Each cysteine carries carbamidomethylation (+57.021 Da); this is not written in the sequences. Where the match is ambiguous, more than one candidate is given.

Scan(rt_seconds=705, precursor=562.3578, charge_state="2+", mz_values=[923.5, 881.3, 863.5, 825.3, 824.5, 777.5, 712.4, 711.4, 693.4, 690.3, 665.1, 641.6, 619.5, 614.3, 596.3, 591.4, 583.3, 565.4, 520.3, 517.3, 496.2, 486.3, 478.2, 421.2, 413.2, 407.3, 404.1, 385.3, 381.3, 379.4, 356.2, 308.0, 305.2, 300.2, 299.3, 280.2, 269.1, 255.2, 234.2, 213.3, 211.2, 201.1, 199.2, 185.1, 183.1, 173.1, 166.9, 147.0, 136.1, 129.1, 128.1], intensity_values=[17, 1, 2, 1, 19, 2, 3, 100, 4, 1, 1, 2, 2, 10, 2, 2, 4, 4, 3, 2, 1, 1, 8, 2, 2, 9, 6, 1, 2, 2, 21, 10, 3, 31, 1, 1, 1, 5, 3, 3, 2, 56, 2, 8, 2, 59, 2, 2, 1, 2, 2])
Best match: TVVLPPIVASK
Confidence: very strong, 99%
Modifications: none; Chemical formula: C53H94N12O14; Monoisotopic mass: 1122.7012 Da; Mass error: -0.2 ppm; Bond coverage: 7 of 10; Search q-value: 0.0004
Fragment matches:
| m/z | ion |
|---|---|
| 234.2 | y2 |
| 305.2 | y3 |
| 404.1 | y4 |
| 614.3 | y6 |
| 308.0 | y6++ |
| 711.4 | y7 |
| 356.2 | y7++ |
| 824.5 | y8 |
| 923.5 | y9 |
| 201.1 | b2 |
| 300.2 | b3 |
| 413.2 | b4 |
| 129.1 | y1-H2O |
| 693.4 | y7-H2O |
| 183.1 | b2-H2O |
| 173.1 | a2 |
| 712.4 | y7 isotope |
| 825.3 | y8 isotope |

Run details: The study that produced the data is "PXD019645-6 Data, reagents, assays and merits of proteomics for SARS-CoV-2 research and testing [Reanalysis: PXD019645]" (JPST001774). Enzyme used for proteolysis: trypsin. Which instrument? Orbitrap Fusion Lumos. Low-resolution MS/MS; allow 0.5 m/z on fragment masses.